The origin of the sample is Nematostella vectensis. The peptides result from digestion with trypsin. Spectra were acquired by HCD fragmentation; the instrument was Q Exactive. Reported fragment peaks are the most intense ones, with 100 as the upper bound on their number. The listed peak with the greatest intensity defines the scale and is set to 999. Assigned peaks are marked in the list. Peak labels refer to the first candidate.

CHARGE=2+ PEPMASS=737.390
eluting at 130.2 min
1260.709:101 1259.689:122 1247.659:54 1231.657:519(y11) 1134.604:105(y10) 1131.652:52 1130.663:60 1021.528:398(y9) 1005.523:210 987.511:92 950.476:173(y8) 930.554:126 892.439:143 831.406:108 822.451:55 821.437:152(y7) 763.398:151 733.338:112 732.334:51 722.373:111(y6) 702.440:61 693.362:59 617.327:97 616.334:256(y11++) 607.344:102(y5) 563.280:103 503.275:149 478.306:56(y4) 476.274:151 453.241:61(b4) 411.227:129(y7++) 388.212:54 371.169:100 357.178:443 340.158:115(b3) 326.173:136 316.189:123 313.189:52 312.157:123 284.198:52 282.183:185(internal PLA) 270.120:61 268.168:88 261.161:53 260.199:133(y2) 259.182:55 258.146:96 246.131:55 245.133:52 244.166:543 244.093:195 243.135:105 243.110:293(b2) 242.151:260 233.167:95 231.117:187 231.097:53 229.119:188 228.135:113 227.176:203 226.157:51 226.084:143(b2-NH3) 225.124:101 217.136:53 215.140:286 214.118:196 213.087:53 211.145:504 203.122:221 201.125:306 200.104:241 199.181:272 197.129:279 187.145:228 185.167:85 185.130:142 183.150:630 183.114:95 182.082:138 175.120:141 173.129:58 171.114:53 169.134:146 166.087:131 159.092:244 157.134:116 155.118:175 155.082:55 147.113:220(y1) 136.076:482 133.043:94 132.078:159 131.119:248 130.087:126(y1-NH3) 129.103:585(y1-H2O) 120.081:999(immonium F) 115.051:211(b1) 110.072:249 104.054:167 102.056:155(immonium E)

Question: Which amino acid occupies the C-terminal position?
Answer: It is lysine (K).

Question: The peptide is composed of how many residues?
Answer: Its length is 13 residues.

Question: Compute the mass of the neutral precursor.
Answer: Evaluating 2 × (m/z − 1.00728) gives 1472.765 Da.

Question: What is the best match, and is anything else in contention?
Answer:
- (+43.01)-AQPLAEVDEFALK	fairly confident, 85%

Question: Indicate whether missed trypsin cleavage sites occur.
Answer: It has none.

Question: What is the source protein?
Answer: phosphoenolpyruvate mutase (NEMVEDRAFT_v1g189422, A7SG07), residues 116 to 128.